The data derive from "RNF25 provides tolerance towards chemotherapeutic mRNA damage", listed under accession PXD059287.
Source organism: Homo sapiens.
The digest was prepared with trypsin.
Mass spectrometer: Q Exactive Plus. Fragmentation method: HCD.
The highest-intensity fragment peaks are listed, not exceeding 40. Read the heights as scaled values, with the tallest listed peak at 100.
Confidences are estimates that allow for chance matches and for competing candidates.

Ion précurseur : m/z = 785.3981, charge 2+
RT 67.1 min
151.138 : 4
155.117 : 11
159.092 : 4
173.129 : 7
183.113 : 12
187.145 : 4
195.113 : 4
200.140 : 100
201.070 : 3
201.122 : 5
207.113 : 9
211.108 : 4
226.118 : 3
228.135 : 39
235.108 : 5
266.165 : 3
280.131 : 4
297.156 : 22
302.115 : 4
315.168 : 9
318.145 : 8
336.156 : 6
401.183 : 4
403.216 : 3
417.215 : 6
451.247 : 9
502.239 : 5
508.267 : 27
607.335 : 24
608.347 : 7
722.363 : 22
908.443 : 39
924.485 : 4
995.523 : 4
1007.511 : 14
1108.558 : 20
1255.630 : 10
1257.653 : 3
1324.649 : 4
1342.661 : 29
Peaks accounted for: y1 (151.138), y2 (266.165), y4 (451.247), y5 (508.267), y6 (607.335), y7 (722.363), y8 (908.443), y9 (1007.511), y10 (1108.558), y11 (1255.630), y12 (1342.661), b2 (228.135), b3 (315.168), y12-H2O (1324.649), b2-NH3 (211.108), b3-H2O (297.156), a2 (200.140), IS-CO internal (173.129), IS-H2O internal (183.113), IS internal (201.122), SF-CO internal (207.113), SF internal (235.108), WD internal (302.115), SFT-H2O internal (318.145), SFT internal (336.156), VWD internal (401.183), immonium W (159.092)
Peptide call: NISFTVWDVGGQDK(+4) - 99%
Chemical formula: C70H100[2H]4N18O23
Bonds covered: 11 of 13
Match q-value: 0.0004
Measured neutral mass: 1568.782 Da